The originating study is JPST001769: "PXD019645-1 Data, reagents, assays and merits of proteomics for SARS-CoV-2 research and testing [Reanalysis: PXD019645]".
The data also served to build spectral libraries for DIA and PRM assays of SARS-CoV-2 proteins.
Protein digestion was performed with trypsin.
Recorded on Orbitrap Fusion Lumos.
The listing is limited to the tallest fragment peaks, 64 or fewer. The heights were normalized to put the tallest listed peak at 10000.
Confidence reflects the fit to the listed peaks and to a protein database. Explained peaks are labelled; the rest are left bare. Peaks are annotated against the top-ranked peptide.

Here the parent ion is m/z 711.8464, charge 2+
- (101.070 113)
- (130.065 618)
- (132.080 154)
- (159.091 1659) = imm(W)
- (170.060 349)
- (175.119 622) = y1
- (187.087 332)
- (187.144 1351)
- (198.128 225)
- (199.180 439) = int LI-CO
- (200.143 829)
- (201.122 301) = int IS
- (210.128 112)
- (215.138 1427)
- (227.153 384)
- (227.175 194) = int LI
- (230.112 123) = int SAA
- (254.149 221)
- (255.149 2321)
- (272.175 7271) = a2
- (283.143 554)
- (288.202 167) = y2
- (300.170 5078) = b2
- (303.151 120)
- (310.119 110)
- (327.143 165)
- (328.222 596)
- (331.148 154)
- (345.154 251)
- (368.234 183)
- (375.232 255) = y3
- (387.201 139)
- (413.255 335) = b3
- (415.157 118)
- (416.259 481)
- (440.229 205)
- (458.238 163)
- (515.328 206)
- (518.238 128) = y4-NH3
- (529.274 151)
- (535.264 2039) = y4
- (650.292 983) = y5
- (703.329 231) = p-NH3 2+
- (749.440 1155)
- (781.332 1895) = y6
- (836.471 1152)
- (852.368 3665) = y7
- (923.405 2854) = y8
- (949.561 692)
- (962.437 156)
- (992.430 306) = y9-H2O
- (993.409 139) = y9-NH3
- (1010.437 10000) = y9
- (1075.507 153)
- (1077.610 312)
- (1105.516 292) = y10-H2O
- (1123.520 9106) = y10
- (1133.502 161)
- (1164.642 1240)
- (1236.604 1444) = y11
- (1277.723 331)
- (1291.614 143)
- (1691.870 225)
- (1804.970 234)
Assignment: WLISAAMDC(cam)SIR
Confidence in the match: high
PTMs: carbamidomethylation on C9; Calculated mass: 1421.6795 Da